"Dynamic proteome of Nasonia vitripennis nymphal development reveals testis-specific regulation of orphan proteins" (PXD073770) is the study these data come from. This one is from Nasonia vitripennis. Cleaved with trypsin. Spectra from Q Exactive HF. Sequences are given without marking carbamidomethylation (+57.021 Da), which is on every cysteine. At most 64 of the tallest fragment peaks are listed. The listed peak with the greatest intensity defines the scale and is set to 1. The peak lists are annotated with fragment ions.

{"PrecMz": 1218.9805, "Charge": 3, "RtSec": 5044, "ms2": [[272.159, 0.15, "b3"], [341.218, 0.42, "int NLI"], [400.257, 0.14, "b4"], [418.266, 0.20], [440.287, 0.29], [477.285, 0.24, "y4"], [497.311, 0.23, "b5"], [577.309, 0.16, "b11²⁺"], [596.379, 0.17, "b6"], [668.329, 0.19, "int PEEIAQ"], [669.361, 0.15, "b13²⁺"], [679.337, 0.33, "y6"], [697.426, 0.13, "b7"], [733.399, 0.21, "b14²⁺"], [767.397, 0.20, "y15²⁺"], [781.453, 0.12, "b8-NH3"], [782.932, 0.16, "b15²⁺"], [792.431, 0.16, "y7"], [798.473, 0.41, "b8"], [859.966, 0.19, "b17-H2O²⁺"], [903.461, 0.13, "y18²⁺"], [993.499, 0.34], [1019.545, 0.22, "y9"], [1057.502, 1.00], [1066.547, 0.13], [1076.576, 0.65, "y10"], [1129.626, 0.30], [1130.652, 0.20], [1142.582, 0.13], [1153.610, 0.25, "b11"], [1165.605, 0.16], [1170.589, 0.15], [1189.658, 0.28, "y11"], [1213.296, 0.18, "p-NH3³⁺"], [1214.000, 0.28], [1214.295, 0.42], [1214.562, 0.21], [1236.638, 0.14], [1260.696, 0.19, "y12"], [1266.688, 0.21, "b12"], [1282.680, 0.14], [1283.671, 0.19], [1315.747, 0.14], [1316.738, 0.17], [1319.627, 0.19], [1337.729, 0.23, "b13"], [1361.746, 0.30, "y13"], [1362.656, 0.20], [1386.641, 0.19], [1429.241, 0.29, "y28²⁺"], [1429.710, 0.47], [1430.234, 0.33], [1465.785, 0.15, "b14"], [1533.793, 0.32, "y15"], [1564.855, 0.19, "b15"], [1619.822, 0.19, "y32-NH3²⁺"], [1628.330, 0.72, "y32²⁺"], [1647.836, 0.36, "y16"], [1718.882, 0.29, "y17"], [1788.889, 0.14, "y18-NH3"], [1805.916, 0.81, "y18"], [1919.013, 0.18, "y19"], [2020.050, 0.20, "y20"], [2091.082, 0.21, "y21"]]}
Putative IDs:
1) ALSKPVTTPEEIAQVATISANGDTAIGNLISDAMKK - secure, 99%
Mods: none
Elemental formula: C157H268N42O55S
Theoretical neutral mass: 3653.9186 Da
Precursor error: +0.3 ppm
Organism: Nasonia vitripennis
Observed mass: 3653.920 Da
Stretches of unproven order: A1-S3, P9-E11, G22-D23, N28-L29, S31-D32, A33-K36